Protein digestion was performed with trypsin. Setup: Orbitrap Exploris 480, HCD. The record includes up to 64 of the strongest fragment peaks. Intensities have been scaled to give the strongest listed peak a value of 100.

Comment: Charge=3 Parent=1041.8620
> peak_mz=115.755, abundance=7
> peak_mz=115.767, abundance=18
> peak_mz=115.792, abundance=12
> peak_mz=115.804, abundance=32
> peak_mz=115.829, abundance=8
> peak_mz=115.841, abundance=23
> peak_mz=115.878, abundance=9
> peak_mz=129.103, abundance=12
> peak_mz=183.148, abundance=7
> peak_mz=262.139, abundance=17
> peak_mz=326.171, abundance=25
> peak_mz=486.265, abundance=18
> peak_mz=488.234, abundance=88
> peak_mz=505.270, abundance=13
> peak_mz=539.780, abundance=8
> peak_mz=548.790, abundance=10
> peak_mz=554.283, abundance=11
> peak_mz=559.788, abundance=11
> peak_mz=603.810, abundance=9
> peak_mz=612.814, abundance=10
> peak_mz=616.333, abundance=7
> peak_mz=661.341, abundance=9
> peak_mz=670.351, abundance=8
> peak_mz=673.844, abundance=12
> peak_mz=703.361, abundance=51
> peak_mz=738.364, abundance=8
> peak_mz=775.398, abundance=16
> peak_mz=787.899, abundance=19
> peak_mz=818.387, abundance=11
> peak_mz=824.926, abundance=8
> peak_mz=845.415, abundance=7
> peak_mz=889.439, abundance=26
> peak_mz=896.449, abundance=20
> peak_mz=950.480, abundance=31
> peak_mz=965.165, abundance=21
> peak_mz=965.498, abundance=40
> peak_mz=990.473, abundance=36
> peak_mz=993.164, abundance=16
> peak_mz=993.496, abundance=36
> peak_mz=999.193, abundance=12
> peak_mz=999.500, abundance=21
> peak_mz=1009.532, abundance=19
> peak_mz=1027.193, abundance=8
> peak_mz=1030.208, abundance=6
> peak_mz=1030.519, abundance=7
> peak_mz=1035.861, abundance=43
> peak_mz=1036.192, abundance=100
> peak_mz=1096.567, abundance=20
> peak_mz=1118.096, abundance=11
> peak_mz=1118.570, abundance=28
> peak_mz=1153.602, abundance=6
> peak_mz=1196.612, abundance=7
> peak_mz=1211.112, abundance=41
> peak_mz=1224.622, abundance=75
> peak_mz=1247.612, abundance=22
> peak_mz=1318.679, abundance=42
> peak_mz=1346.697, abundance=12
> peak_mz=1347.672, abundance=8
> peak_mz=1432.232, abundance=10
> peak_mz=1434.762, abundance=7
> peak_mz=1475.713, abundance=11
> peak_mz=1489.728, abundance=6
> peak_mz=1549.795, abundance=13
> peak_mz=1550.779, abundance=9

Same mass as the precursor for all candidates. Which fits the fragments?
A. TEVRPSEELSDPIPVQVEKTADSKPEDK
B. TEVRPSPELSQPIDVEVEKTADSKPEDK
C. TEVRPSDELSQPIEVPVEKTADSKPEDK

Answer: B

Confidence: 99%
Identified fragments:
  1036.192 parent-NH3+++
  488.234 y4
  1224.622 b11
  703.361 y6
  1035.861 parent-H2O+++
  1318.679 b24++
  1211.112 b22++
  965.498 y26+++ isotope
  990.473 y9
  950.480 y17++
  1118.570 y10
  889.439 y8
  326.171 int PID
  1247.612 y11
  965.165 y26+++
  1096.567 b10
  896.449 b8
  787.899 y14++
  1009.532 b9
  486.265 b4
  262.139 y2
  775.398 b14++
  505.270 b9++
  1549.795 b14
  129.103 y1-H2O
  673.844 y12++
  1346.697 y12
  559.788 y10++
  554.283 int PIDVE
  1475.713 y13
  818.387 y7
  612.814 b11++
  548.790 b10++
  603.810 b11-H2O++
  661.341 b12++
  824.926 b15++
  670.351 b6
  738.364 y13++
  539.780 b10-H2O++
  1434.762 b13
  616.333 y5
  845.415 y15++
  1153.602 b21++